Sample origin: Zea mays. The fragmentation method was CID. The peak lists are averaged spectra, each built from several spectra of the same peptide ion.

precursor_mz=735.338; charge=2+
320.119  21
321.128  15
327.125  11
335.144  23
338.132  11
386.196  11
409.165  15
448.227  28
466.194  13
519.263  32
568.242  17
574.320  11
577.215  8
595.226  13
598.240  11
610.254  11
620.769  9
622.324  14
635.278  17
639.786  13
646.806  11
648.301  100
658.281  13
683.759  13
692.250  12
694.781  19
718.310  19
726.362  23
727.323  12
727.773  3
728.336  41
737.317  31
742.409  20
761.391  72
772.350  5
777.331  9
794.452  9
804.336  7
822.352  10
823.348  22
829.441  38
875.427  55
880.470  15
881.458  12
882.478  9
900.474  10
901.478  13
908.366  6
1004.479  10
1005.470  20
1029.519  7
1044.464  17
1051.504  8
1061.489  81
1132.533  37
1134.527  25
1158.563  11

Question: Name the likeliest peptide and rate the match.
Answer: SSYAGENLEAIC[Carbamidomethyl]R - 0.99

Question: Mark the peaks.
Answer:
b3-H2O	320.119
y2	335.144
b3	338.132
b4	409.165
y3	448.227
b5	466.194
y4	519.263
b6-H2O	577.215
b6	595.226
y11-NH3²⁺	639.786
y5	648.301
b7-NH3	692.250
y6	761.391
b8-H2O	804.336
b8	822.352
y7	875.427
y8	1004.479
y9-NH3	1044.464
y9	1061.489
y10	1132.533

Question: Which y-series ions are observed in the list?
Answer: y2, y3, y4, y5, y6, y7, y8, y9 and y10.